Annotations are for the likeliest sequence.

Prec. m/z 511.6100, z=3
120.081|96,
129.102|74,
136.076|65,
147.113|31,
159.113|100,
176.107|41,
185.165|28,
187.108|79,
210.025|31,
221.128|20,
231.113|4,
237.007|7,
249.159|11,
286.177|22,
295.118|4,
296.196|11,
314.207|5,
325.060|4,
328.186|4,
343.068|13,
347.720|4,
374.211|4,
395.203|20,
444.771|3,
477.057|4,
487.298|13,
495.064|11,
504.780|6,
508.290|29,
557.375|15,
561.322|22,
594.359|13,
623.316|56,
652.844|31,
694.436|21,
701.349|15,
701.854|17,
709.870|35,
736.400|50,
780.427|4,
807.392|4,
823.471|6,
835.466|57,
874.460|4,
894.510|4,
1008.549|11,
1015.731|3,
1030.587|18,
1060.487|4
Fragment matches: 557.375: y5+; 694.436: y6+ +H; 347.720: y6++; 823.471: y7+ +E; 894.510: y8+ +A; 1008.549: y9+ +N; 504.780: y9++; 561.322: y10++ +L; 623.316: b11++; 231.113: b2-H2O+; 221.128: a2+; 120.081: immonium F; 136.076: immonium Y
Matches: {"FTYLNAEHGLVIR": "99%"}
Calculated monoisotopic mass: 1531.8147 Da | Share of listed intensity explained: 29% | Bond coverage: 7 of 12 | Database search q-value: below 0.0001 | Protein's organism: Caenorhabditis elegans | Observed mass: 1531.808 Da | Stretches of unproven order: F1-Y3, G9-V11, I12-R13

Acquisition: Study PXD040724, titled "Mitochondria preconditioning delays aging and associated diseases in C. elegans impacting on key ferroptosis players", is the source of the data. Sample origin: Caenorhabditis elegans. Sample conditions: material: whole worms; extract: tryptic digest of worm lysate. Protein cleavage by trypsin. The instrument used was Q Exactive.